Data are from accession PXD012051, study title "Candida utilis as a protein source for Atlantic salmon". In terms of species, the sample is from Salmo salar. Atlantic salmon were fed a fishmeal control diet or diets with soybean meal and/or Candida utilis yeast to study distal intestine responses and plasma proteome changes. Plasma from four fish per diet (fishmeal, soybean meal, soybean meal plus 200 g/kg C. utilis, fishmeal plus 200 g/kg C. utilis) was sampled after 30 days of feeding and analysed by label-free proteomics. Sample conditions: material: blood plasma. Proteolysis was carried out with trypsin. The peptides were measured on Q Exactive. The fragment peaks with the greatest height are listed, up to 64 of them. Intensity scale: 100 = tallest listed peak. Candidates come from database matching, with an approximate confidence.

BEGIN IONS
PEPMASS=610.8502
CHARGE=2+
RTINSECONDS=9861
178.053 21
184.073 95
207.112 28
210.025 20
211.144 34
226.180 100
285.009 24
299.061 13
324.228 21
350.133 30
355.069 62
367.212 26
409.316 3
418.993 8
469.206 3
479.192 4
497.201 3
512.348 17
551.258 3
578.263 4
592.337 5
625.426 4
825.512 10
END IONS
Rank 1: SFDFVLPLLGL, highly likely
Theoretical neutral mass: 1219.6853 Da | Error: +0.5 ppm | Bonds covered: 4 of 10 | Source protein: Apolipoprotein B-100 (apoba, A0A1S3SQ44) | Measured neutral mass: 1219.686 Da | Order taken from the database: S1-D3, P7-L11
Peaks accounted for:
350.133  b3
207.112  a2
512.348  y5
625.426  y6
479.192  b4-H2O
578.263  b5-H2O
497.201  b4
469.206  a4